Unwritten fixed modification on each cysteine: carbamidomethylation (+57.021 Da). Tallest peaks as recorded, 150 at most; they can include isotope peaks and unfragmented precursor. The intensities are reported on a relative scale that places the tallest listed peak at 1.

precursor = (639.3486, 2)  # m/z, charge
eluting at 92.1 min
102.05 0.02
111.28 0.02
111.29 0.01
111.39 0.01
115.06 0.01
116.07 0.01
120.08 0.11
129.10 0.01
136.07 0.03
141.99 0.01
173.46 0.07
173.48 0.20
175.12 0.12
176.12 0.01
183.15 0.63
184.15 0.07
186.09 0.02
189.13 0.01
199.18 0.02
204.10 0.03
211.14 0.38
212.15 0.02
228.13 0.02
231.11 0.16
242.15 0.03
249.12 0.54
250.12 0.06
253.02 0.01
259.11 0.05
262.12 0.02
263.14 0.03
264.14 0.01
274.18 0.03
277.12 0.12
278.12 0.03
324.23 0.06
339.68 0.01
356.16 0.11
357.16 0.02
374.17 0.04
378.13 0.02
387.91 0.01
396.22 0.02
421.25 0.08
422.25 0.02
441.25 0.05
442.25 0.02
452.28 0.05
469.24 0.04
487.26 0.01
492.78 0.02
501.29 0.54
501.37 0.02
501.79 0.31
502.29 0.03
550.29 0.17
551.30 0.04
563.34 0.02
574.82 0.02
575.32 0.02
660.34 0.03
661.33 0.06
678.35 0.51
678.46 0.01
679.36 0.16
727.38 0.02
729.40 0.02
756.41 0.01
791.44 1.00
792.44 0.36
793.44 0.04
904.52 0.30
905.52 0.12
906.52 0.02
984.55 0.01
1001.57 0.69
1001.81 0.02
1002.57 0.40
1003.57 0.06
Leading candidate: EFPIIQEFVR (0.99)
Mass error: +0.8 ppm
Bond coverage: 9 of 9
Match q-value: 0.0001
Measured neutral mass: 1276.683 Da
Order not fixed by the main ion series: none
Peak annotations:
mz,ion
102.05,a1
120.08,Imm-F
175.12,y1
176.12,y1 isotope
183.15,int(PI-CO)
184.15,int(PI-CO) isotope
211.14,int(PI)
212.15,int(PI) isotope
242.15,int(IQ)
249.12,a2
250.12,a2 isotope
259.11,b2-H2O
274.18,y2
277.12,b2
278.12,b2 isotope
324.23,int(PII)
339.68,y5++
356.16,b3-H2O
357.16,b3-H2O isotope
374.17,b3
396.22,y6++
421.25,y3
422.25,y3 isotope
452.28,int(PIIQ)
469.24,b4-H2O
487.26,b4
492.78,y8-NH3++
501.29,y8++
501.79,y8++ isotope
502.29,y8++ 2nd isotope
550.29,y4
551.30,y4 isotope
574.82,y9++
575.32,y9++ isotope
660.34,y5-H2O
661.33,y5-NH3
678.35,y5
679.36,y5 isotope
791.44,y6
792.44,y6 isotope
793.44,y6 2nd isotope
904.52,y7
905.52,y7 isotope
906.52,y7 2nd isotope
984.55,y8-NH3
1001.57,y8
1002.57,y8 isotope
1003.57,y8 2nd isotope

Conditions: Source species: Labeo rohita. Conditions of this sample: material: intestine tissue; treatment: vehicle (PBS injection); time: 48 hours post infection. For digestion, trypsin was used. These are HCD spectra acquired on Orbitrap Fusion.